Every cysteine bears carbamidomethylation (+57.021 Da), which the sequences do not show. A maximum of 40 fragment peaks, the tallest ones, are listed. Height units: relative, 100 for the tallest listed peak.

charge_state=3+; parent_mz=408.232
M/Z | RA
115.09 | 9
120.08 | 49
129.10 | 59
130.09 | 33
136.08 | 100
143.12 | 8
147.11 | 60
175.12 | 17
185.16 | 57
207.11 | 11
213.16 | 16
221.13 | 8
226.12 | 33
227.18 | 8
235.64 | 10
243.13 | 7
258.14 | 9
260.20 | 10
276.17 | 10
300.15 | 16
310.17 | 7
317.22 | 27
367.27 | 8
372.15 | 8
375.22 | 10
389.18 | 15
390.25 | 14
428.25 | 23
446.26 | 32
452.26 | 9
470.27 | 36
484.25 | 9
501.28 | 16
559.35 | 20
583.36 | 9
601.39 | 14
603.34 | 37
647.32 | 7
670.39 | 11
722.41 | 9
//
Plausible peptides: {"KFPQYLEGIK": "99%"}
Formula: C59H91N13O15
Matched intensity: 63%
Bonds covered: 7 of 9
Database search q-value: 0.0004
Precursor neutral mass: 1221.674 Da
Residues the ladder does not order: K1-F2, P3-Q4
Peak assignments: imm F (120.08); y1-H2O (129.10); y1-NH3 (130.09); imm Y (136.08); y1 (147.11); internal PQ (226.12); internal LE (243.13); y2 (260.20); b2 (276.17); internal LEG (300.15); y3 (317.22); internal PQY (389.18); y4-H2O (428.25); y4 (446.26); b4-NH3 (484.25); b4 (501.28); y5 (559.35); b5-NH3 (647.32); y6 (722.41)

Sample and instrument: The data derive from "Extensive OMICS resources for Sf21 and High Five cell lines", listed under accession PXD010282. Species in the dataset: Spodoptera frugiperda and Trichoplusia ni. Sample conditions: strain: Sf21; material: cells; extract: tryptic peptides, high pH reversed-phase prefractionated; method: MaxQuant Andromeda peak list, HCD FTMS. Proteolysis: trypsin. Fragment m/z values are singly charged equivalents where a charge could be assigned, and as recorded otherwise.